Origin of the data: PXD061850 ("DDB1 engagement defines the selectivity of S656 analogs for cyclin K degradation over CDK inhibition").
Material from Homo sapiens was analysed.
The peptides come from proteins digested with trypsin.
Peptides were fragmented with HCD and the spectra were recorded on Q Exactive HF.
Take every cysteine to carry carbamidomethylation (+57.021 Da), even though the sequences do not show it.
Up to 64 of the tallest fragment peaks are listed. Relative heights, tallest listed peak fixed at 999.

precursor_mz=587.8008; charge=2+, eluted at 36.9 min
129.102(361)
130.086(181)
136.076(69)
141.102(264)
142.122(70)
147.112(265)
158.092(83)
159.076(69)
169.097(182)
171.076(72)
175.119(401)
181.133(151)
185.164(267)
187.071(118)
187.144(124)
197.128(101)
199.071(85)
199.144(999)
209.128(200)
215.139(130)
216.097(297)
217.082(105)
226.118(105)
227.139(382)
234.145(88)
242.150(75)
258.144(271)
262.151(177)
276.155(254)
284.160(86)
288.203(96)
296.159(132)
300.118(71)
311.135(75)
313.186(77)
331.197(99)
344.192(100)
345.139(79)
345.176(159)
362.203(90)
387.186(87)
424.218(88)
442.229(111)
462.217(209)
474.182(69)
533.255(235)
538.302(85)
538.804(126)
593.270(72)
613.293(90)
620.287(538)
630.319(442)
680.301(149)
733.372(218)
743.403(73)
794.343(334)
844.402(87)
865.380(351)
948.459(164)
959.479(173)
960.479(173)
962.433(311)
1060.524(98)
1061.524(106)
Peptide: [+26.0157]-LSSQISAGEEK
Reliability: highly likely
Mods: an acetaldehyde adduct on the N-terminus
Monoisotopic mass: 1173.5877 Da
Share of listed intensity explained: 45%
Bond coverage: 7 of 10
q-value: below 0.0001
Protein match: Protein LYRIC (MTDH, Q86UE4)
Organism: Homo sapiens
Stretches of unproven order: L1-S2, S3-Q4, G8-E9
Assigned peaks:
129.102(361) [y1-H2O]
130.086(181) [y1-NH3]
136.076(69) [?]
141.102(264) [?]
142.122(70) [?]
147.112(265) [y1]
158.092(83) [?]
159.076(69) [?]
169.097(182) [?]
171.076(72) [?]
175.119(401) [?]
181.133(151) [?]
185.164(267) [?]
187.071(118) [?]
187.144(124) [?]
197.128(101) [?]
199.071(85) [?]
199.144(999) [a2]
209.128(200) [b2-H2O]
215.139(130) [?]
216.097(297) [internal SAG]
217.082(105) [?]
226.118(105) [?]
227.139(382) [b2]
234.145(88) [?]
242.150(75) [?]
258.144(271) [y2-H2O]
262.151(177) [?]
276.155(254) [y2]
284.160(86) [?]
288.203(96) [?]
296.159(132) [b3-H2O]
300.118(71) [?]
311.135(75) [?]
313.186(77) [?]
331.197(99) [?]
344.192(100) [?]
345.139(79) [internal SAGE]
345.176(159) [?]
362.203(90) [?]
387.186(87) [y3-H2O]
424.218(88) [b4-H2O]
442.229(111) [b4]
462.217(209) [y4]
474.182(69) [?]
533.255(235) [y5]
538.302(85) [?]
538.804(126) [?]
593.270(72) [?]
613.293(90) [?]
620.287(538) [y6]
630.319(442) [?]
680.301(149) [?]
733.372(218) [y7]
743.403(73) [?]
794.343(334) [?]
844.402(87) [y8-NH3]
865.380(351) [?]
948.459(164) [y9]
959.479(173) [?]
960.479(173) [?]
962.433(311) [?]
1060.524(98) [?]
1061.524(106) [?]